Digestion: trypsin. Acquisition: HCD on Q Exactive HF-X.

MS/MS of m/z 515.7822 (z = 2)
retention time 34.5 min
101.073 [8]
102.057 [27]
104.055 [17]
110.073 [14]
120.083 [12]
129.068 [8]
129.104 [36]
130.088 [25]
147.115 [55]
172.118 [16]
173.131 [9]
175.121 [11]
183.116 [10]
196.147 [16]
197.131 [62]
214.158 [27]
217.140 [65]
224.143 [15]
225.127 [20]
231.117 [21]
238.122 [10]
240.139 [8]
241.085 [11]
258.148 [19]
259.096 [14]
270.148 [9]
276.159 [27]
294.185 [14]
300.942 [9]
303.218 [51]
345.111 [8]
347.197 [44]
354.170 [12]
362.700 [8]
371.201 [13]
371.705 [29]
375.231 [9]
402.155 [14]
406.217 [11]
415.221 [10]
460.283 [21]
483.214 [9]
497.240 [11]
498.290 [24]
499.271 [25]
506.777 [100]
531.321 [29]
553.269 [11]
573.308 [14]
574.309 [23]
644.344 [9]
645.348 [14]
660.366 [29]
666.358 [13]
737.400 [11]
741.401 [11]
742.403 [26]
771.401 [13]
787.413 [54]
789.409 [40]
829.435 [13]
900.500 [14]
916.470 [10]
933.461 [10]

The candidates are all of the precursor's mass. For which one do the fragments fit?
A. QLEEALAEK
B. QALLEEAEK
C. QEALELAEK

Choice A, QLEEALAEK. Matching b and y ions: 7 for A, 3 for B and 4 for C.

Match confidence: 0.99
What each peak is: 506.777 = precursor-H2O 2+ | 147.115 = y1 | 347.197 = y3 | 789.409 = y7 | 129.104 = y1-H2O | 531.321 = y5 | 660.366 = y6 | 214.158 = a2 | 102.057 = E immonium | 276.159 = y2 | 130.088 = y1-NH3 | 460.283 = y4 | 225.127 = b2-NH3 | 258.148 = y2-H2O | 224.143 = b2-H2O | 666.358 = b6-H2O | 771.401 = y7-H2O | 371.201 = b3 | 354.170 = b3-NH3 | 737.400 = b7-H2O | 553.269 = b5-H2O | 483.214 = b4-NH3 | 101.073 = a1